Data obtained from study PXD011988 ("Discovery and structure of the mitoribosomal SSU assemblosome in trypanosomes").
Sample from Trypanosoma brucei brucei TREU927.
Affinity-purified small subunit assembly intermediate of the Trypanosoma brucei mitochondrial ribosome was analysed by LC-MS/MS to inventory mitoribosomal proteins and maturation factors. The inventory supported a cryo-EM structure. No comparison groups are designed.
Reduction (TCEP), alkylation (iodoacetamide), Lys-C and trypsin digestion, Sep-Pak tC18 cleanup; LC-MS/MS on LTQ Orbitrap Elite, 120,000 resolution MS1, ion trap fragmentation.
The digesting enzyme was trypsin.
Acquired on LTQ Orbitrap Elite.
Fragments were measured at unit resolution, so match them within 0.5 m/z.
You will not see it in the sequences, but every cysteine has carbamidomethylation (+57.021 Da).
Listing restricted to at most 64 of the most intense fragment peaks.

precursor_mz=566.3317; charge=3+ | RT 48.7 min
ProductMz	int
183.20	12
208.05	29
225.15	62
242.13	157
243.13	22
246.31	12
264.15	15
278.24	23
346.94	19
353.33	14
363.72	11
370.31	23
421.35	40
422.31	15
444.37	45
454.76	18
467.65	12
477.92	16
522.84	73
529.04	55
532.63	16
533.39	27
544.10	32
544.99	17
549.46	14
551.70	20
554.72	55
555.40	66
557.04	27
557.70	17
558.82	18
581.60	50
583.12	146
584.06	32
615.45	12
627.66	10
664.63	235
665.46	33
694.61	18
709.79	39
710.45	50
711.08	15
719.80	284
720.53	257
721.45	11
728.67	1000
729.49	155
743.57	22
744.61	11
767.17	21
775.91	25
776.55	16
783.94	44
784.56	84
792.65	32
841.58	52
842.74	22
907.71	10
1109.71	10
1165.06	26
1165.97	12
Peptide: LQQYPLIFLHPTVK
How sure: 99%
Calculated mass: 1695.9712 Da | Explained intensity: 61% | Backbone bonds with an ion: 9 of 13 | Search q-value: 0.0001 | Protein match: Uncharacterized protein (Tb11.47.0024, Q387C7) | Position in protein: 359-372 | Organism: Trypanosoma brucei | Residues the ladder does not order: P5-L6, F8-L9, P11-V13
Assigned peaks: {"y4": 444.37, "y5": 581.60, "y7": 841.58, "y7²⁺": 421.35, "y10²⁺": 583.12, "y11²⁺": 664.63, "y12²⁺": 728.67, "y13²⁺": 792.65, "b2": 242.13, "b3": 370.31, "b4": 533.39, "b6": 743.57, "b13²⁺": 775.91, "b2-NH3": 225.15, "b13-H2O²⁺": 767.17, "y12-H2O²⁺ or y12-NH3²⁺": 719.80, "b6 13C": 744.61, "y7 13C": 842.74}